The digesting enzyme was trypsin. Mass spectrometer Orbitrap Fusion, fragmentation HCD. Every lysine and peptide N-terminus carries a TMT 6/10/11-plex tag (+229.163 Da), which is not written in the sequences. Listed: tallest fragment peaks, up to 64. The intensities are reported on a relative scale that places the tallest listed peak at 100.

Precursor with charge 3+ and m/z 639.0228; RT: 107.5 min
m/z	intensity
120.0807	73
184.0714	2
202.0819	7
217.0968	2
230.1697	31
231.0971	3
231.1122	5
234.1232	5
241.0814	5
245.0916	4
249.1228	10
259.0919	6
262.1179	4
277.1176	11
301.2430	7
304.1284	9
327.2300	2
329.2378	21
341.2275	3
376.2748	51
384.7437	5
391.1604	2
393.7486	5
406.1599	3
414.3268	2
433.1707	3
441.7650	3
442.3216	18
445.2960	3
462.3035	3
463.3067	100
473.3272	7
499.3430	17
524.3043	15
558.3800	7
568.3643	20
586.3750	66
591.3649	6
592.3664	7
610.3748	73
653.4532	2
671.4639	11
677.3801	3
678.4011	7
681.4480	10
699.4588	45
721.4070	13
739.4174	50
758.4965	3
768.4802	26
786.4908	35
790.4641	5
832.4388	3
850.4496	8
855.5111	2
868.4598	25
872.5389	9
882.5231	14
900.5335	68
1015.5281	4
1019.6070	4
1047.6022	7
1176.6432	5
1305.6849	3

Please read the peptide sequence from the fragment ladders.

The precursor's neutral mass is 1914.047 Da, given m/z 639.0228 and charge 3+.

Reading the y ions from the C-terminus, with water plus a proton (19.018) as the start:
y1 376.2748: +357.2570 = K(+229.16)
y2 463.3067: +87.0319 = S
y3 610.3748: +147.0681 = F
y4 739.4174: +129.0426 = E
y5 868.4598: +129.0424 = E
y6 1015.5281: +147.0683 = F
MH+ minus the last y ion: 899.53 = a stretch that the mass alone does not identify

Series: b; read from: N-terminus; start: a proton (1.007):
b1 329.2378: +328.2305 = V with the terminal +229.16
b2 442.3216: +113.0838 = L/I
b3 499.3430: +57.0214 = G
b4 586.3750: +87.0320 = S
b5 699.4588: +113.0838 = L/I
b6 786.4908: +87.0320 = S
b7 900.5335: +114.0427 = N
b8 1047.6022: +147.0687 = F
b9 1176.6432: +129.0410 = E
b10 1305.6849: +129.0417 = E
Difference between MH+ less water and the last b ion: 591.36 = a stretch that the mass alone does not identify

Calculated mass 1914.050 Da; matched peptide VIGSLSNFEEFSK. Telling L from I takes more than these masses.

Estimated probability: 0.99
Matched peaks: Imm-F 120.0807, int. SN-H2O 184.0714, int. SN 202.0819, intact tag 230.1697, int. EE-CO 231.0971, int. NF-CO 234.1232, int. EE-H2O 241.0814, int. FE-CO 249.1228, int. EE 259.0919, int. NF 262.1179, int. FE 277.1176, a(1) 301.2430, b(1) 329.2378, y(1) 376.2748, int. NFE 391.1604, int. FEE 406.1599, a(2) 414.3268, b(2) 442.3216, y(2)-H2O 445.2960, y(2) 463.3067, b(3) 499.3430, a(4) 558.3800, b(4)-H2O 568.3643, b(4) 586.3750, y(3)-H2O 592.3664, y(3) 610.3748, a(5) 671.4639, b(5)-H2O 681.4480, b(5) 699.4588, y(4)-H2O 721.4070, y(4) 739.4174, a(6) 758.4965, b(6)-H2O 768.4802, b(6) 786.4908, y(5)-H2O 850.4496, y(5) 868.4598, a(7) 872.5389, b(7)-H2O 882.5231, b(7) 900.5335, y(6) 1015.5281, a(8) 1019.6070, b(8) 1047.6022, b(9) 1176.6432, b(10) 1305.6849